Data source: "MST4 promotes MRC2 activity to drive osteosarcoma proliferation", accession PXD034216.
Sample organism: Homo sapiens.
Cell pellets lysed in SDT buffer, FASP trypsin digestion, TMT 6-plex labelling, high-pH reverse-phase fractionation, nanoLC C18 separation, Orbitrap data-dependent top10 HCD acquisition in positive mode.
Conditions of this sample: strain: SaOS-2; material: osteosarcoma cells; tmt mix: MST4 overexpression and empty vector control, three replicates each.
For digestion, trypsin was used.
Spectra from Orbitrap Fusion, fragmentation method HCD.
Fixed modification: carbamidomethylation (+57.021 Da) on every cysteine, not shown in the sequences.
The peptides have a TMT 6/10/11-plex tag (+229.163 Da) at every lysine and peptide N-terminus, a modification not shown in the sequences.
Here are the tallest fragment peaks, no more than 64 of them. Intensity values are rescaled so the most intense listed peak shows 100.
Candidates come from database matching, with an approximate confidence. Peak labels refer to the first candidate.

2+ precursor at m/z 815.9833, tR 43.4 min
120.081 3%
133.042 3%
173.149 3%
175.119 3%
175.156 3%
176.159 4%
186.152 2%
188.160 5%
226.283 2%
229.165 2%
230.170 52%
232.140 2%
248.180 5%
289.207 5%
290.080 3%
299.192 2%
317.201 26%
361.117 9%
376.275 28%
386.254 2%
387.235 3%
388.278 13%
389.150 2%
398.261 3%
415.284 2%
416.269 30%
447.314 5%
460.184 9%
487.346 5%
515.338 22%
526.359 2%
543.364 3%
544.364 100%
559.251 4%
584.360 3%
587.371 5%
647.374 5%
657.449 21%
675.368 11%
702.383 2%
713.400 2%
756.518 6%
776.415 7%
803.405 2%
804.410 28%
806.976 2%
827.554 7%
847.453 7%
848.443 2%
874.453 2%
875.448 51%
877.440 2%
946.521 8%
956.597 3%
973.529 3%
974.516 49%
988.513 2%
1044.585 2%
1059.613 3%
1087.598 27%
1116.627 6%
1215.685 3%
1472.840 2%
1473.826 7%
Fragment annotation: 376.275 -> y_1 +K; 447.314 -> y_2 +A; 544.364 -> y_3 +P; 657.449 -> y_4 +I; 756.518 -> y_5 +V; 827.554 -> y_6 +A; 956.597 -> y_7 +E; 1116.627 -> y_8 +C; 1215.685 -> y_9 +V; 317.201 -> b_1 +S; 416.269 -> b_2 +V; 515.338 -> b_3 +V; 675.368 -> b_4 +C; 804.410 -> b_5 +E; 875.448 -> b_6 +A; 974.516 -> b_7 +V; 1087.598 -> b_8 +I; 398.261 -> b_2-H2O; 289.207 -> a_1; 388.278 -> a_2; 487.346 -> a_3; 647.374 -> a_4; 776.415 -> a_5; 847.453 -> a_6; 946.521 -> a_7; 806.976 -> p-H2O(2+); 290.080 -> internal CE; 361.117 -> internal CEA; 389.150 -> internal VCE; 460.184 -> internal VCEA; 133.042 -> imm C(cam); 230.170 -> cleaved tag
Ranking:
1. SVVCEAVIPAK, secure, 99%
Elemental formula: C67[13C]8H129N15[15N]2O20S; Precursor mass error: -0.6 ppm; Matched intensity: 86%; Bond coverage: 10 of 10; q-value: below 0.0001; Neutral mass: 1629.952 Da; Order not shown by the fragments: none